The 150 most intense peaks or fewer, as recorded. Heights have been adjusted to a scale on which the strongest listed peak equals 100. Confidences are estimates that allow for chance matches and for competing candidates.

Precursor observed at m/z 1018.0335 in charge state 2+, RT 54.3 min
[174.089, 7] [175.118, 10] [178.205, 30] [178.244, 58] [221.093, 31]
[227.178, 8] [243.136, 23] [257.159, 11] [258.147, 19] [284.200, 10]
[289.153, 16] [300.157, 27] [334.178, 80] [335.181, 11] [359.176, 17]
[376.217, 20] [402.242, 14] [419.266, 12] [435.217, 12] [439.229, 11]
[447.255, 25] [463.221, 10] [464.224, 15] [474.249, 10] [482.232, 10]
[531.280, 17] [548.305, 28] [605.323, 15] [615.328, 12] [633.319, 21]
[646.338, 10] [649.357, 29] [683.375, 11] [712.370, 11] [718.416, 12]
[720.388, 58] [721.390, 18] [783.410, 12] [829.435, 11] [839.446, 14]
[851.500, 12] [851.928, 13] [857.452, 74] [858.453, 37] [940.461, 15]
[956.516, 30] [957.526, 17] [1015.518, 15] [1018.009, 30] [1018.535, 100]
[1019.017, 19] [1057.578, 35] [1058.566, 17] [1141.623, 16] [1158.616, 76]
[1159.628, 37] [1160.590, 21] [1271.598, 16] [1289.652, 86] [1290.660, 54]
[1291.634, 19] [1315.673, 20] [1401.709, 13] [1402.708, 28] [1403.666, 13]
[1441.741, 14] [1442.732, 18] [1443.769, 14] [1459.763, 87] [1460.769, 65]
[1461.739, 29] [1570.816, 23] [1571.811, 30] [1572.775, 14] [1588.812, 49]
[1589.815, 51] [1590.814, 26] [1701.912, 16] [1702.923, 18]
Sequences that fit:
1. YGILEGLMTTVHATTATQK | 99%
PTMs: none
Precursor mass error: +3.4 ppm
Matched intensity: 66%
Bonds covered: 15 of 18
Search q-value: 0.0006
Peak assignments:
- 221.093: b2
- 227.178: int. IL
- 243.136: int. LE
- 257.159: y2-H2O
- 258.147: y2-NH3
- 284.200: int. GIL
- 300.157: int. LEG
- 334.178: b3
- 335.181: b3+i
- 376.217: y3
- 419.266: a4
- 439.229: int. TTVH
- 447.255: b4
- 531.280: y5-NH3
- 548.305: y5
- 633.319: b6
- 649.357: y6
- 720.388: y7
- 721.390: y7+i
- 839.446: y8-H2O
- 857.452: y8
- 858.453: y8+i
- 956.516: y9
- 957.526: y9+i
- 1057.578: y10
- 1158.616: y11
- 1159.628: y11+i
- 1160.590: b11-H2O
- 1289.652: y12
- 1290.660: y12+i
- 1315.673: b12
- 1441.741: y14-H2O
- 1442.732: y14-NH3
- 1459.763: y14
- 1460.769: y14+i
- 1570.816: b15-H2O
- 1571.811: b15-H2O+i
- 1588.812: b15
- 1589.815: b15+i
- 1590.814: b15+2i
- 1701.912: y16
- 1702.923: y16+i

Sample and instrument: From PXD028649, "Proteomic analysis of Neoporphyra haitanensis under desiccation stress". The sample was sourced from Pyropia haitanensis. Conditions of this sample: material: thalli; treatment: hydrated (control). Protein cleavage by trypsin. Setup: Orbitrap Fusion Lumos, HCD.